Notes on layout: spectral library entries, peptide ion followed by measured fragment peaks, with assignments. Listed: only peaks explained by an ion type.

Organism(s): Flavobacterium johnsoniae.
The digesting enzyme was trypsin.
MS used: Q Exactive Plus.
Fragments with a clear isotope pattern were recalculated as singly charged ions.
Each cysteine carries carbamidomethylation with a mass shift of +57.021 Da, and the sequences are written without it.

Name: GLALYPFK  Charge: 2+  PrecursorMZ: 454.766
(70.0658,81) <immonium P>
(84.0813,62) <immonium K-NH3>
(86.0970,627) <immonium L/I>
(120.0810,97) <immonium F>
(129.1022,51) <y1-H2O>
(130.0863,27) <y1-NH3>
(136.0755,128) <immonium Y>
(143.1179,999) <a2>
(147.1127,129) <y1>
(157.1334,86) <internal LA-CO>
(171.1125,347) <b2>
(185.1278,34) <internal LA>
(217.1341,70) <internal PF-CO>
(242.1496,142) <b3>
(245.1282,85) <internal PF>
(261.1235,19) <internal YP>
(294.1812,52) <y2>
(373.2226,35) <y3-H2O>
(391.2338,659) <y3>
(554.2977,257) <y4>
(667.3814,44) <y5>
(738.4163,264) <y6>
Confidence: 0.99